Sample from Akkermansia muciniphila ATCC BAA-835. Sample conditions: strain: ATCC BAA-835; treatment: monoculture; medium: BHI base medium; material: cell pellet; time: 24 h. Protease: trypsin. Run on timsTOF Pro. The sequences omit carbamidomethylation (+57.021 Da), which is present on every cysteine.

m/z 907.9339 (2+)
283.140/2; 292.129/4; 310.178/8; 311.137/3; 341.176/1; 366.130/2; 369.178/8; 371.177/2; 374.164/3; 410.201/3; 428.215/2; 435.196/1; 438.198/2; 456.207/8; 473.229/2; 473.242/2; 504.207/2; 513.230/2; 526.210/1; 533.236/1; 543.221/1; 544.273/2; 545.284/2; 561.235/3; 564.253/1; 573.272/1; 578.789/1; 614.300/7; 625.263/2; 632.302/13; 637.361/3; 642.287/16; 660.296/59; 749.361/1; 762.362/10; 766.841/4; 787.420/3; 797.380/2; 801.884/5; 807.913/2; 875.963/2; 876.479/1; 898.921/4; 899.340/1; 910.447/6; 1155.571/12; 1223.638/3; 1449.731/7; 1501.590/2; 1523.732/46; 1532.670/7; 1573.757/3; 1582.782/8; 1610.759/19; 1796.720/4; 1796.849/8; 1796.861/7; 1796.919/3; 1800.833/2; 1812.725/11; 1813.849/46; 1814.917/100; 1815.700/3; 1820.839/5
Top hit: GFSPN[Deamidated]GVPTDQVAAYYK (confidence 98%)
Chemical formula: C83H119N19O27; Theoretical neutral mass: 1813.8523 Da; Precursor error: +0.5 ppm; Intensity explained: 44%; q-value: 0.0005; Organism: Akkermansia muciniphila; Precursor neutral mass: 1813.853 Da; Residues the ladder does not order: G1-F2, P4-N5, P8-A13, Y16-K17
Peak identities:
283.140/2 <?>; 292.129/4 <b3>; 310.178/8 <y2>; 311.137/3 <?>; 341.176/1 <?>; 366.130/2 <?>; 369.178/8 <internal PN[Deamidated]GV>; 371.177/2 <b4-H2O>; 374.164/3 <?>; 410.201/3 <?>; 428.215/2 <?>; 435.196/1 <?>; 438.198/2 <?>; 456.207/8 <y3-NH3>; 473.229/2 <?>; 473.242/2 <y3>; 504.207/2 <b5>; 513.230/2 <?>; 526.210/1 <?>; 533.236/1 <a6>; 543.221/1 <b6-H2O>; 544.273/2 <y4>; 545.284/2 <?>; 561.235/3 <b6>; 564.253/1 <?>; 573.272/1 <?>; 578.789/1 <?>; 614.300/7 <?>; 625.263/2 <?>; 632.302/13 <a7>; 637.361/3 <?>; 642.287/16 <b7-H2O>; 660.296/59 <b7>; 749.361/1 <?>; 762.362/10 <y14++>; 766.841/4 <?>; 787.420/3 <?>; 797.380/2 <y15-NH3++>; 801.884/5 <?>; 807.913/2 <?>; 875.963/2 <?>; 876.479/1 <?>; 898.921/4 <p-H2O++>; 899.340/1 <?>; 910.447/6 <?>; 1155.571/12 <y10>; 1223.638/3 <?>; 1449.731/7 <?>; 1501.590/2 <?>; 1523.732/46 <y14>; 1532.670/7 <?>; 1573.757/3 <?>; 1582.782/8 <?>; 1610.759/19 <y15>; 1796.720/4 <?>; 1796.849/8 <?>; 1796.861/7 <?>; 1796.919/3 <?>; 1800.833/2 <?>; 1812.725/11 <?>; 1813.849/46 <?>; 1814.917/100 <?>; 1815.700/3 <?>; 1820.839/5 <?>